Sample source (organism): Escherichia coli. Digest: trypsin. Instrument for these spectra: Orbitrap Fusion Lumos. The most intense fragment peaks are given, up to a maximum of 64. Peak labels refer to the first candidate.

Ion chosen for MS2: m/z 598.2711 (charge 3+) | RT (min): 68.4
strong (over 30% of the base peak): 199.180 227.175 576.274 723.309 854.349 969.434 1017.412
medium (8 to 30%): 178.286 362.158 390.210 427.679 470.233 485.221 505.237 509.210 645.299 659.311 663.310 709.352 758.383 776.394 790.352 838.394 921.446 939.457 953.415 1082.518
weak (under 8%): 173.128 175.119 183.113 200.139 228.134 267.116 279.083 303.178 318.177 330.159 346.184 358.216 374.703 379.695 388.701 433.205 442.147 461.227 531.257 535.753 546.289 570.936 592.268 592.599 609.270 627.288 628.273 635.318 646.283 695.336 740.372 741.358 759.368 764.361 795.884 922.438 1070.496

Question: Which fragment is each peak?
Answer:
y1+: 175.119
y3+: 303.178
y4+: 390.210
y5+: 505.237
y7+: 723.309
y7++: 362.158
y8+: 854.349
y8++: 427.679
y9+: 1017.412
y9++: 509.210
y11++: 609.270
b2+: 228.134
b5+: 576.274
b6+: 663.310
b7+: 776.394
b8+: 939.457
b9+: 1070.496
y7-CH4SO+: 659.311
y7-CH4SO++: 330.159
y8-CH4SO+: 790.352
y9-CH4SO+: 953.415
b6-H2O+: 645.299
b6-NH3+: 646.283
b7-H2O+: 758.383
b7-NH3+: 759.368
b8-H2O+: 921.446
b8-NH3+: 922.438
a2+: 200.139
a6+: 635.318
parent-H2O+++: 592.268
parent-NH3+++: 592.599
int(MM(ox)): 279.083
int(YMM(ox)): 442.147

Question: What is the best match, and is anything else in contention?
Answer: QVSFNSIYMM(ox)ADSGAR, probability 99%

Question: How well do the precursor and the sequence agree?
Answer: Theory gives m/z 598.2713; the error is then -0.3 ppm.

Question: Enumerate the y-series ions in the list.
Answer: y1, y3, y4, y5, y7, y8, y9 and y11.